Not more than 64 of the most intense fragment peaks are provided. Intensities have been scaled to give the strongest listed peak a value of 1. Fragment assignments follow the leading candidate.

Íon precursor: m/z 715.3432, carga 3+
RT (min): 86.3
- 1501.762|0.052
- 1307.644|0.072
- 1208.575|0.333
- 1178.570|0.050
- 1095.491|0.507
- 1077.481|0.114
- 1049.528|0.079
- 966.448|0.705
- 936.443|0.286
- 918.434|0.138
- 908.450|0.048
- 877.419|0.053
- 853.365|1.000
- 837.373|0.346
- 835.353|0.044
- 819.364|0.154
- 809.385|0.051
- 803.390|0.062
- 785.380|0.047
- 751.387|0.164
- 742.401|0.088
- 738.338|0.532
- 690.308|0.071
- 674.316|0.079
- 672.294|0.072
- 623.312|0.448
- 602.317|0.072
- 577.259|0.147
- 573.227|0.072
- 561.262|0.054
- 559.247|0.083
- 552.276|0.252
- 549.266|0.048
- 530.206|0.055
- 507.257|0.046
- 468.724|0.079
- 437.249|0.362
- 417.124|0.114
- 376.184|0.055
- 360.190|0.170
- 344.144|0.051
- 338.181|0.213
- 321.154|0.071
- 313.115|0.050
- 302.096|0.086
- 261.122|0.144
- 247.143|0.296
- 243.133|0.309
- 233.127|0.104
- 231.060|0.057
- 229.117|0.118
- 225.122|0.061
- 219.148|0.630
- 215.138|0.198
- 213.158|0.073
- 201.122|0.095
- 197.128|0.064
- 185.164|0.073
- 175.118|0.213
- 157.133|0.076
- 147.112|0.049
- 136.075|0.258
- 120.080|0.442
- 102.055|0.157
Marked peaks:
175.118,y1+
338.181,y2+
437.249,y3+
552.276,y4+
623.312,y5+
738.338,y6+
853.365,y7+
966.448,y8+
1095.491,y9+
1208.575,y10+
1307.644,y11+
247.143,b2+
376.184,b3+
577.259,b6+
674.316,b7+
837.373,b8+
936.443,b9+
1049.528,b10+
1178.570,b11+
321.154,y2-NH3+
835.353,y7-H2O+
1077.481,y9-H2O+
559.247,b6-H2O+
819.364,b8-H2O+
918.434,b9-H2O+
219.148,a2+
549.266,a6+
809.385,a8+
908.450,a9+
185.164,int. VL-CO
201.122,int. VE-CO
213.158,int. VL
215.138,int. LE-CO
225.122,int. LE-H2O
229.117,int. VE
231.060,int. DD
233.127,int. PY-CO
243.133,int. LE
261.122,int. PY
302.096,int. DDA
344.144,int. LDD
360.190,int. PYV
417.124,int. DDAD
602.317,int. PYVLE
102.055,imm E
120.080,imm F
136.075,imm Y
Peptide: FVEGGSPYVLELDDADVYR
P(correct): 99%
PTMs: none | Molecular formula: C97H142N22O33 | Theoretical neutral mass: 2143.0110 Da | Share of listed intensity explained: 90% | Bond coverage: 15 of 18 | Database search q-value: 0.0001 | Species: Marchantia polymorpha | Precursor neutral mass: 2143.008 Da | Order not shown by the fragments: F1-V2, G4-S6

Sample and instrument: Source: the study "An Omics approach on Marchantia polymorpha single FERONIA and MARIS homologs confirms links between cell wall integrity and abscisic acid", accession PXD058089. The sample is from Marchantia polymorpha. Sample conditions: run type: fraction series; material: thallus with rhizoids; pooled conditions: Tak-1, Tak-2, Mpfer-1, Mpmri-1; extract: strong cation exchange fractionation; fraction: SCX fraction 5. Enzyme: trypsin. The instrument in this experiment was Q Exactive Plus; ions were fragmented by HCD.